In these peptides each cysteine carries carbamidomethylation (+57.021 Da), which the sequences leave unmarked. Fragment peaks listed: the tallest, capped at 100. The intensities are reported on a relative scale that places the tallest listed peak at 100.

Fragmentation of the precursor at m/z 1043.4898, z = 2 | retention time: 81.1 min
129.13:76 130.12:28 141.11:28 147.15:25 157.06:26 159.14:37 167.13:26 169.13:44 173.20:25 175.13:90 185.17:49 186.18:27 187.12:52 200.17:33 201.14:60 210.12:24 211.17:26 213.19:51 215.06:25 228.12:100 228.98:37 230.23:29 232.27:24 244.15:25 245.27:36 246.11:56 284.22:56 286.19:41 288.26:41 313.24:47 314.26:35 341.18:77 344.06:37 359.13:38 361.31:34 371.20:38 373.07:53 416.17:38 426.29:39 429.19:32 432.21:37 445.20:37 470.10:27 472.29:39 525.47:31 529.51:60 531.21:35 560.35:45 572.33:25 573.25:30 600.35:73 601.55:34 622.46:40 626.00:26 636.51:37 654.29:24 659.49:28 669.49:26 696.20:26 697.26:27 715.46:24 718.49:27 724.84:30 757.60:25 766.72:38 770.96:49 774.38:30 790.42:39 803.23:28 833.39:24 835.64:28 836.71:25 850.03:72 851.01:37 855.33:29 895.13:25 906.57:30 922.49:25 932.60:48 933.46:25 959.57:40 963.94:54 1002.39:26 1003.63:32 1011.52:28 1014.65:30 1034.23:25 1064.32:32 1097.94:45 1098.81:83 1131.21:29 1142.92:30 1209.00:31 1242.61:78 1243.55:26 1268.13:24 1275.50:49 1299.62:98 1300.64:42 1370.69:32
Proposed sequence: GSTLIDEAGPWDEDAPSVAR
Probability: 0.98
Mods: none
Chemical formula: C89H136N24O34
Calculated mass: 2084.9651 Da
Cleavages seen: 11 of 19
Protein: amidase (MSMEI_2437, I7FBM2)
Protein positions: 89-108
Stretches of unproven order: G1-L4, D6-E7, D12-E13, A15-P16, S17-A19
Marked peaks:
b3-H2O or y2-H2O: 228.12
y12: 1299.62
y1: 175.13
y11: 1242.61
b4-H2O: 341.18
y6: 600.35
b3 or y2: 246.11
y12 iso1: 1300.64
y9: 959.57
b5: 472.29
b4: 359.13
Imm-W: 159.14
y4: 432.21
y13: 1370.69
y10 2+: 573.25
y11 iso1: 1243.55
y1-H2O: 157.06
y7: 715.46

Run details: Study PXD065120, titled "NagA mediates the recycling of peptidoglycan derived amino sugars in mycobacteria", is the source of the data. In terms of species, the sample is from Mycolicibacterium smegmatis. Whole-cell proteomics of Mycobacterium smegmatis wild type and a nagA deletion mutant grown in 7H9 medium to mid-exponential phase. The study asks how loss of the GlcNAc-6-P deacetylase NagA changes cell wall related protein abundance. The sample: material: whole cells; medium: Middlebrook 7H9; time: mid-exponential phase (OD600 0.8); genotype: nagA deletion mutant. Peptides were produced with trypsin as the protease. Measured on Orbitrap Fusion. Expect fragment mass errors of up to 0.5 m/z.